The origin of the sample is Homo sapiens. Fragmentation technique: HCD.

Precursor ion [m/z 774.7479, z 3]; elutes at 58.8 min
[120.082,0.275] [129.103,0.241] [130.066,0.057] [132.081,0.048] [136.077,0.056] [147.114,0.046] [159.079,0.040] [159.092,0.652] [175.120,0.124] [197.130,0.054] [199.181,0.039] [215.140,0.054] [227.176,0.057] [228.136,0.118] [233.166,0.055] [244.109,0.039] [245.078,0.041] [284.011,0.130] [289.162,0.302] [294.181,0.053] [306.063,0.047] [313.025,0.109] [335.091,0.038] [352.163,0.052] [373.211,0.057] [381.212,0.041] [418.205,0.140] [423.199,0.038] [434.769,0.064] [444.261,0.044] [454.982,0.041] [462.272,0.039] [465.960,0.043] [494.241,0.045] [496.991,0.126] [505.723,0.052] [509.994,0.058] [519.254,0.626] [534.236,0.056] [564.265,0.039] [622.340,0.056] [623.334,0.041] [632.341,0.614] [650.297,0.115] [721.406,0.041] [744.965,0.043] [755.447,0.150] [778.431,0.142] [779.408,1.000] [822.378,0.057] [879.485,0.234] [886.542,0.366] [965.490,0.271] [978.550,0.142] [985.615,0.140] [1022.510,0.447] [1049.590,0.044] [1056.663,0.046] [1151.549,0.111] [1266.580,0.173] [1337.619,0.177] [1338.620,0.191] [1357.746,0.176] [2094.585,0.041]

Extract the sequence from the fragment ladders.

Precursor at m/z 774.7479 and 3+, hence neutral mass 2321.222 Da.

From a start of water plus a proton (19.018), the y ions read from the C-terminal end:
y1 175.120: +156.102 = R
y2 289.162: +114.042 = N
y3 418.205: +129.043 = E
y4 519.254: +101.049 = T
y5 632.341: +113.087 = L/I
y6 779.408: +147.067 = F
y7 965.490: +186.082 = W
y8 1022.510: +57.020 = G
y9 1151.549: +129.039 = E
y10 1266.580: +115.031 = D
y11 1337.619: +71.039 = A
Last y ion to whole peptide (MH+): 984.61 = a gap (residues unknown)

b ions in order from the N-terminus, measured from a proton (1.007):
b(n) 462.272: +461.265 = a gap (residues unknown)
b(n) 886.542: +424.270 = a gap (residues unknown)
b(n) 985.615: +99.073 = V
b(n) 1056.663: +71.048 = A
b(n) 1357.746: +301.083 = a gap (residues unknown)

Partial sequence: [gap 461.265][gap 424.270]VADEGWFLTENR. Leu and Ile weigh the same, so both are written L.

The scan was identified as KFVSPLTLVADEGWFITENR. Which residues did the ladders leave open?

461.265 Da is KFVS, whose residues add up to 461.264.
424.270 Da is PLTL, whose residues add up to 424.269.
Calculated mass 2321.206 Da; observed 2321.222 Da.

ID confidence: 0.99
Peaks accounted for: 175.12 [y1], 289.16 [y2], 418.21 [y3], 519.25 [y4], 632.34 [y5], 779.41 [y6], 965.49 [y7], 1022.51 [y8], 1151.55 [y9], 1266.58 [y10], 1337.62 [y11], 462.27 [b4], 886.54 [b8], 985.62 [b9], 1056.66 [b10], 1357.75 [b13], 444.26 [b4-H2O], 755.45 [b7-H2O], 434.77 [b8-H2O^2], 197.13 [int LT-H2O], 215.14 [int LT], 244.11 [int GW], 245.08 [int DE], 120.08 [imm. F], 159.09 [imm. W], 1338.62 [y11 M+1]